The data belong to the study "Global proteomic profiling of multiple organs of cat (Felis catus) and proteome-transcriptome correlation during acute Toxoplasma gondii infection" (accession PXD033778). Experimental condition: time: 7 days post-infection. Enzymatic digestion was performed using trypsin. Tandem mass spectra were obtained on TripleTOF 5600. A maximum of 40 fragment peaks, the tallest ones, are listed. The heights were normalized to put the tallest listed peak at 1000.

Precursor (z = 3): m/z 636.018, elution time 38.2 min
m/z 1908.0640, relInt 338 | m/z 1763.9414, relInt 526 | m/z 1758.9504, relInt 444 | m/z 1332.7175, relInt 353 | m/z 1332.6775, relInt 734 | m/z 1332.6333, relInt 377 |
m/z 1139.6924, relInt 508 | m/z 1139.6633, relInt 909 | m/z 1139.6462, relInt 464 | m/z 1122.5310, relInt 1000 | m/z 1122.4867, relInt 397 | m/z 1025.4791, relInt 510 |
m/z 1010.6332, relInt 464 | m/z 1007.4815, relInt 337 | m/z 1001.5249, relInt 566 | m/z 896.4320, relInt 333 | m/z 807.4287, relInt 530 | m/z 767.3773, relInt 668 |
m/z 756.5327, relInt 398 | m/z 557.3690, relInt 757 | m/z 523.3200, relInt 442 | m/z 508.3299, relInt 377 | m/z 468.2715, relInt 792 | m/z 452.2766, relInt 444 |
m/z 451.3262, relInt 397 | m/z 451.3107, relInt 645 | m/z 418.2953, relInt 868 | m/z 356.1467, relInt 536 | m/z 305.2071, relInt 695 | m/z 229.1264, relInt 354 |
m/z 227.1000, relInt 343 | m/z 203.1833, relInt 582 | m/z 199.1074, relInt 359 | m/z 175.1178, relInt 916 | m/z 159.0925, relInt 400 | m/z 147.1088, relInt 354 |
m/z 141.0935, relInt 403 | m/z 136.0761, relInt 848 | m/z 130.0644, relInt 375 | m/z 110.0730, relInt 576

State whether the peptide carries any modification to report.
Yes, list an iTRAQ 8-plex tag on the N-terminus.

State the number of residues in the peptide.
A total of 13 residues.

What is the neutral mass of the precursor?
Take the m/z, subtract 1.00728, multiply what remains by 3, and you get 1905.032 Da.

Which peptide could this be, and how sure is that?
#1 [iTRAQ8plex]-IRPLPEEMLNYAR 0.99

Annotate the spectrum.
136.0761 = imm(Y) | 175.1178 = y1 | 229.1264 = y2-17 | 356.1467 = PEE internal | 418.2953 = b1 | 557.3690 = b2-17 | 767.3773 = y6 | 896.4320 = y7 | 1007.4815 = y8-18 | 1010.6332 = b6 | 1025.4791 = y8 | 1122.5310 = y9 | 1139.6633 = b7 | 1332.6775 = y11

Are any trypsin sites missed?
No.

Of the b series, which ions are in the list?
b1, b6 and b7.

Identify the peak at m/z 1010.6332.
Peak m/z 1010.6332 -> b6: the first 6 residues (IRPLPE), charge 1+.